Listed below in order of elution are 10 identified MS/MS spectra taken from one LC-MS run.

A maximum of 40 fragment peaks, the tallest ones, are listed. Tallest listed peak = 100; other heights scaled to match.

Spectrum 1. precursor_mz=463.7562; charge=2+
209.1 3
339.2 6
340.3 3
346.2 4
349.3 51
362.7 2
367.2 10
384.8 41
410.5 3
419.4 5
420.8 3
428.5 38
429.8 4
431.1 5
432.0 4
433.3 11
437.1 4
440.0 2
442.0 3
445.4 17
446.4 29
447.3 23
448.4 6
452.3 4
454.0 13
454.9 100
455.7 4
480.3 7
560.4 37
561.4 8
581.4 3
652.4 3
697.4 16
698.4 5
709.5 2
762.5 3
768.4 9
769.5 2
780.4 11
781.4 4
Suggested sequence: ASAHLTAGAK (0.99)
PTMs: none
Backbone bonds with an ion: 9 of 9
Precursor neutral mass: 925.498 Da
Interpreted peaks:
209.1 3 ?
339.2 6 a4
340.3 3 ?
346.2 4 y4
349.3 51 y7^2
362.7 2 ?
367.2 10 b4
384.8 41 y8^2
410.5 3 ?
419.4 5 ?
420.8 3 ?
428.5 38 y9^2
429.8 4 ?
431.1 5 ?
432.0 4 ?
433.3 11 ?
437.1 4 ?
440.0 2 ?
442.0 3 ?
445.4 17 ?
446.4 29 ?
447.3 23 y5
448.4 6 y5+i
452.3 4 a5
454.0 13 ?
454.9 100 parent-H2O^2
455.7 4 ?
480.3 7 b5
560.4 37 y6
561.4 8 y6+i
581.4 3 b6
652.4 3 b7
697.4 16 y7
698.4 5 y7+i
709.5 2 b8
762.5 3 b9-H2O
768.4 9 y8
769.5 2 y8+i
780.4 11 b9
781.4 4 b9+i

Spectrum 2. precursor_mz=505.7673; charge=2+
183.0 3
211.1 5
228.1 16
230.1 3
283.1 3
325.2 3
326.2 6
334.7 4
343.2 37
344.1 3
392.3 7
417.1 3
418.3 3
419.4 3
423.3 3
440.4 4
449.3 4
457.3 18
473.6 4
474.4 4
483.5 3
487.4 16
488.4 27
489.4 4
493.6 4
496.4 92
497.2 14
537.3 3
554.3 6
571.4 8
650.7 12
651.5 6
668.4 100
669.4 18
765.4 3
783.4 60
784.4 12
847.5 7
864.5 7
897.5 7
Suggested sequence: LNDPNPNVK (0.99)
PTMs: none
Backbone bonds with an ion: 6 of 8
Precursor neutral mass: 1009.520 Da
Interpreted peaks:
183.0 3 ?
211.1 5 b2-NH3
228.1 16 b2
230.1 3 ?
283.1 3 ?
325.2 3 b3-H2O
326.2 6 b3-NH3
334.7 4 y6^2
343.2 37 b3
344.1 3 ?
392.3 7 y7^2
417.1 3 ?
418.3 3 ?
419.4 3 ?
423.3 3 b4-NH3
440.4 4 ?
449.3 4 y8^2
457.3 18 y4
473.6 4 ?
474.4 4 ?
483.5 3 ?
487.4 16 ?
488.4 27 ?
489.4 4 ?
493.6 4 ?
496.4 92 parent-H2O^2
497.2 14 ?
537.3 3 b5-NH3
554.3 6 ?
571.4 8 y5
650.7 12 ?
651.5 6 ?
668.4 100 y6
669.4 18 y6+i
765.4 3 ?
783.4 60 y7
784.4 12 y7+i
847.5 7 b8-NH3
864.5 7 b8
897.5 7 y8

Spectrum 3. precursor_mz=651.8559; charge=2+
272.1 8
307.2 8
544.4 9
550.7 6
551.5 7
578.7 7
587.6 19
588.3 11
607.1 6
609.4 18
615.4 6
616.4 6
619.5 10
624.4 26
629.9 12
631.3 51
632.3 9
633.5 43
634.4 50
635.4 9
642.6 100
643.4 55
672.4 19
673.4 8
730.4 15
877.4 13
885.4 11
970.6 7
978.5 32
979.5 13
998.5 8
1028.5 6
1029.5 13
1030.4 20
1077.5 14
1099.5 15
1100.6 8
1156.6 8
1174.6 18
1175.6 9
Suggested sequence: KPVTFVPSNEGK (0.99)
PTMs: none
Backbone bonds with an ion: 8 of 11
Precursor neutral mass: 1301.697 Da
Interpreted peaks:
272.1 8 ?
307.2 8 b3-H2O
544.4 9 ?
550.7 6 ?
551.5 7 ?
578.7 7 ?
587.6 19 ?
588.3 11 ?
607.1 6 ?
609.4 18 ?
615.4 6 ?
616.4 6 ?
619.5 10 ?
624.4 26 ?
629.9 12 ?
631.3 51 y6
632.3 9 y6+i
633.5 43 ?
634.4 50 ?
635.4 9 ?
642.6 100 parent-H2O^2
643.4 55 ?
672.4 19 b6
673.4 8 b6+i
730.4 15 y7
877.4 13 y8
885.4 11 ?
970.6 7 b9
978.5 32 y9
979.5 13 y9+i
998.5 8 ?
1028.5 6 ?
1029.5 13 ?
1030.4 20 ?
1077.5 14 y10
1099.5 15 b10
1100.6 8 b10+i
1156.6 8 ?
1174.6 18 y11
1175.6 9 y11+i

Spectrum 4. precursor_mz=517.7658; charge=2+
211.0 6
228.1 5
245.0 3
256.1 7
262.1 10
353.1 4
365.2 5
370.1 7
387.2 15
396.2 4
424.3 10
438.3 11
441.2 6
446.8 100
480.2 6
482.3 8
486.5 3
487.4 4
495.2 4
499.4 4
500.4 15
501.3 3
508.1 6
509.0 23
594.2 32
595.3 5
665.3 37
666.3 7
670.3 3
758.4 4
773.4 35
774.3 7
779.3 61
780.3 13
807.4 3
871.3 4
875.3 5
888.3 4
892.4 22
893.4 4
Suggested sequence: AALNANDFAK (0.99)
PTMs: none
Backbone bonds with an ion: 8 of 9
Precursor neutral mass: 1033.517 Da
Interpreted peaks:
211.0 6 ?
228.1 5 a3
245.0 3 ?
256.1 7 b3
262.1 10 ?
353.1 4 b4-NH3
365.2 5 y3
370.1 7 b4
387.2 15 ?
396.2 4 ?
424.3 10 b5-NH3
438.3 11 ?
441.2 6 b5
446.8 100 y8^2
480.2 6 y4
482.3 8 y9^2
486.5 3 ?
487.4 4 ?
495.2 4 ?
499.4 4 ?
500.4 15 ?
501.3 3 ?
508.1 6 ?
509.0 23 parent-H2O^2
594.2 32 y5
595.3 5 y5+i
665.3 37 y6
666.3 7 y6+i
670.3 3 b7
758.4 4 ?
773.4 35 ?
774.3 7 ?
779.3 61 y7
780.3 13 y7+i
807.4 3 ?
871.3 4 b9-NH3
875.3 5 y8-NH3
888.3 4 b9
892.4 22 y8
893.4 4 y8+i

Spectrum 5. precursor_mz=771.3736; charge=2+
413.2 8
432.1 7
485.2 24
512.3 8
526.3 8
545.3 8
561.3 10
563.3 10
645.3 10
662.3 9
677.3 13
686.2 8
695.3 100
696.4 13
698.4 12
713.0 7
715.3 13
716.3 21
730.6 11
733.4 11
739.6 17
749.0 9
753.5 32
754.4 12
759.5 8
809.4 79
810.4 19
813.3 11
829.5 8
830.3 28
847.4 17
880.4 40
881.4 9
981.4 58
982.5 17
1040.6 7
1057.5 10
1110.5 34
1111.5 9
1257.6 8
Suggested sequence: VANFETANPLYM[Oxidation]R (0.99)
PTMs: oxidation on M12
Backbone bonds with an ion: 8 of 12
Precursor neutral mass: 1540.733 Da
Interpreted peaks:
413.2 8 ?
432.1 7 b4
485.2 24 y3
512.3 8 ?
526.3 8 ?
545.3 8 ?
561.3 10 b5
563.3 10 ?
645.3 10 b6-NH3
662.3 9 b6
677.3 13 y5-H2O
686.2 8 y11^2
695.3 100 y5
696.4 13 y5+i
698.4 12 ?
713.0 7 y12-H2O^2
715.3 13 b7-H2O
716.3 21 b7-NH3
730.6 11 ?
733.4 11 b7
739.6 17 ?
749.0 9 ?
753.5 32 ?
754.4 12 ?
759.5 8 ?
809.4 79 y6
810.4 19 y6+i
813.3 11 ?
829.5 8 b8-H2O
830.3 28 b8-NH3
847.4 17 b8
880.4 40 y7
881.4 9 y7+i
981.4 58 y8
982.5 17 y8+i
1040.6 7 b10-NH3
1057.5 10 b10
1110.5 34 y9
1111.5 9 y9+i
1257.6 8 y10

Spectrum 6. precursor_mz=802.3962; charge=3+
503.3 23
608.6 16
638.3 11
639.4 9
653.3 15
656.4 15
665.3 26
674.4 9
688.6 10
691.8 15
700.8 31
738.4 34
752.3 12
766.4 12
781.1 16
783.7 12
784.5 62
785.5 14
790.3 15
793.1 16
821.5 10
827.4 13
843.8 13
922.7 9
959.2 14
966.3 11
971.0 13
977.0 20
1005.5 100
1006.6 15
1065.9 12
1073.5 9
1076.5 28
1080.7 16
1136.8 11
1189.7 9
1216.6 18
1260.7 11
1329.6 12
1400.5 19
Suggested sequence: EQWNDGSNTLAIAPGVVVTYDR (0.90)
PTMs: none
Backbone bonds with an ion: 8 of 21
Precursor neutral mass: 2404.167 Da
Interpreted peaks:
503.3 23 y9^2
608.6 16 b11^2
638.3 11 ?
639.4 9 ?
653.3 15 y5
656.4 15 b12-H2O^2
665.3 26 b12^2
674.4 9 ?
688.6 10 ?
691.8 15 b13-H2O^2
700.8 31 b13^2
738.4 34 y14^2
752.3 12 y6
766.4 12 ?
781.1 16 ?
783.7 12 ?
784.5 62 ?
785.5 14 ?
790.3 15 ?
793.1 16 ?
821.5 10 ?
827.4 13 b16^2
843.8 13 ?
922.7 9 ?
959.2 14 ?
966.3 11 ?
971.0 13 ?
977.0 20 b19^2
1005.5 100 y9
1006.6 15 y9+i
1065.9 12 ?
1073.5 9 ?
1076.5 28 y10
1080.7 16 ?
1136.8 11 ?
1189.7 9 y11
1216.6 18 b11
1260.7 11 y12
1329.6 12 b12
1400.5 19 b13

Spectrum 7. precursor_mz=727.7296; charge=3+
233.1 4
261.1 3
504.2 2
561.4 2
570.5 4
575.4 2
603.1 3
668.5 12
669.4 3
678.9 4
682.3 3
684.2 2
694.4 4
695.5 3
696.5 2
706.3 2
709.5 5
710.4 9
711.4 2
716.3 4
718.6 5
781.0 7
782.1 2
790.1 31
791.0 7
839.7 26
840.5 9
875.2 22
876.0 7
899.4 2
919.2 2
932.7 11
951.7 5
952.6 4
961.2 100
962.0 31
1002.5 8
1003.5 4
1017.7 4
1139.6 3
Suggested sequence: FLGDAVENPVHPFVTILGGAK (0.90)
PTMs: none
Backbone bonds with an ion: 9 of 20
Precursor neutral mass: 2180.167 Da
Interpreted peaks:
233.1 4 a2
261.1 3 b2
504.2 2 b5
561.4 2 y11-H2O^2
570.5 4 y11^2
575.4 2 a6
603.1 3 b6
668.5 12 y13^2
669.4 3 ?
678.9 4 y20^3
682.3 3 ?
684.2 2 ?
694.4 4 ?
695.5 3 ?
696.5 2 ?
706.3 2 ?
709.5 5 ?
710.4 9 ?
711.4 2 ?
716.3 4 ?
718.6 5 ?
781.0 7 y15-H2O^2
782.1 2 ?
790.1 31 y15^2
791.0 7 ?
839.7 26 y16^2
840.5 9 ?
875.2 22 y17^2
876.0 7 ?
899.4 2 ?
919.2 2 ?
932.7 11 y18^2
951.7 5 ?
952.6 4 ?
961.2 100 y19^2
962.0 31 ?
1002.5 8 y10
1003.5 4 y10+i
1017.7 4 y20^2
1139.6 3 y11

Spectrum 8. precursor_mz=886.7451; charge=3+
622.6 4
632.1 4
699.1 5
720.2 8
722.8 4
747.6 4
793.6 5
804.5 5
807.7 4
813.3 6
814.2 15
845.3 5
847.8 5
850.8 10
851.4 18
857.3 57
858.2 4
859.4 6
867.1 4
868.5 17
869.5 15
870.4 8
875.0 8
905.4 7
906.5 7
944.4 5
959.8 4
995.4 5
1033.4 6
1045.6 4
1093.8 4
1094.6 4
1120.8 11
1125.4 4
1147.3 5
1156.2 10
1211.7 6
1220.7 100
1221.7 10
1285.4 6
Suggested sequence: LTYALDEVGYSIAQTYEANHAEEA (0.90)
PTMs: none
Backbone bonds with an ion: 6 of 23
Precursor neutral mass: 2657.213 Da
Interpreted peaks:
622.6 4 ?
632.1 4 ?
699.1 5 ?
720.2 8 ?
722.8 4 ?
747.6 4 ?
793.6 5 ?
804.5 5 ?
807.7 4 ?
813.3 6 b15^2
814.2 15 ?
845.3 5 ?
847.8 5 ?
850.8 10 ?
851.4 18 ?
857.3 57 ?
858.2 4 ?
859.4 6 ?
867.1 4 ?
868.5 17 y16-H2O^2
869.5 15 ?
870.4 8 ?
875.0 8 ?
905.4 7 b8
906.5 7 ?
944.4 5 b9-H2O
959.8 4 ?
995.4 5 ?
1033.4 6 y9
1045.6 4 ?
1093.8 4 ?
1094.6 4 ?
1120.8 11 b20^2
1125.4 4 b10
1147.3 5 ?
1156.2 10 b21^2
1211.7 6 ?
1220.7 100 b22^2
1221.7 10 ?
1285.4 6 ?

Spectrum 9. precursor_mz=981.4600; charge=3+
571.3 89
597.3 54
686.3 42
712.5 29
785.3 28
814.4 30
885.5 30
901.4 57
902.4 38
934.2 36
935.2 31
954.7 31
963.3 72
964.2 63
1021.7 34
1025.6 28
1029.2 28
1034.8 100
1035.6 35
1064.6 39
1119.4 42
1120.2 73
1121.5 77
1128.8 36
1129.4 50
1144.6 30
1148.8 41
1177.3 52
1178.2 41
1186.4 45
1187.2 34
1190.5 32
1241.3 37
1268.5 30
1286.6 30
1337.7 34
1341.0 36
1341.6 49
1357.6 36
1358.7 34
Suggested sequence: VTAEEVNAAMQAAATESFGYNTDPIVSR (0.90)
PTMs: none
Backbone bonds with an ion: 12 of 27
Precursor neutral mass: 2941.358 Da
Interpreted peaks:
571.3 89 y5
597.3 54 ?
686.3 42 y6
712.5 29 ?
785.3 28 b16-H2O^2
814.4 30 b8
885.5 30 b9
901.4 57 y8
902.4 38 y8+i
934.2 36 ?
935.2 31 ?
954.7 31 ?
963.3 72 ?
964.2 63 ?
1021.7 34 b20^2
1025.6 28 ?
1029.2 28 y19^2
1034.8 100 ?
1035.6 35 ?
1064.6 39 y9
1119.4 42 ?
1120.2 73 ?
1121.5 77 y10
1128.8 36 ?
1129.4 50 b22^2
1144.6 30 b11
1148.8 41 ?
1177.3 52 ?
1178.2 41 ?
1186.4 45 b23^2
1187.2 34 ?
1190.5 32 ?
1241.3 37 ?
1268.5 30 y11
1286.6 30 b13
1337.7 34 ?
1341.0 36 ?
1341.6 49 b26^2
1357.6 36 b14
1358.7 34 b14+i

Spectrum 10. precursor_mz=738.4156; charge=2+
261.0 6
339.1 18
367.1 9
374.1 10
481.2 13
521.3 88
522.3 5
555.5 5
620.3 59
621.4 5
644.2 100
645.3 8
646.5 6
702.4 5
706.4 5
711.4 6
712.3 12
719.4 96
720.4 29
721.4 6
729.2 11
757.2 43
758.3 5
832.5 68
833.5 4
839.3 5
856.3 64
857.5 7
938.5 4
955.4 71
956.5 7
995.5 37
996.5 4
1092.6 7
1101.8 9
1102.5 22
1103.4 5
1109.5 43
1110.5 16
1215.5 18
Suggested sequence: [Gln->pyro-Glu]-QVGVNYIVVFLNK (0.99)
PTMs: cyclisation to pyroglutamate on the N-terminus
Backbone bonds with an ion: 8 of 12
Precursor neutral mass: 1474.817 Da
Interpreted peaks:
261.0 6 y2
339.1 18 a4
367.1 9 b4
374.1 10 y3
481.2 13 b5
521.3 88 y4
522.3 5 y4+i
555.5 5 y9^2
620.3 59 y5
621.4 5 y5+i
644.2 100 b6
645.3 8 b6+i
646.5 6 ?
702.4 5 y6-NH3
706.4 5 ?
711.4 6 ?
712.3 12 ?
719.4 96 y6
720.4 29 y6+i
721.4 6 ?
729.2 11 parent-H2O^2
757.2 43 b7
758.3 5 b7+i
832.5 68 y7
833.5 4 y7+i
839.3 5 b8-NH3
856.3 64 b8
857.5 7 b8+i
938.5 4 b9-NH3
955.4 71 b9
956.5 7 b9+i
995.5 37 y8
996.5 4 y8+i
1092.6 7 y9-NH3
1101.8 9 ?
1102.5 22 b10
1103.4 5 b10+i
1109.5 43 y9
1110.5 16 y9+i
1215.5 18 b11

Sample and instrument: Cleaved with trypsin. The instrument was LTQ Orbitrap Velos, and the fragmentation method was CID. MS2 resolution: low (0.5 m/z tolerance).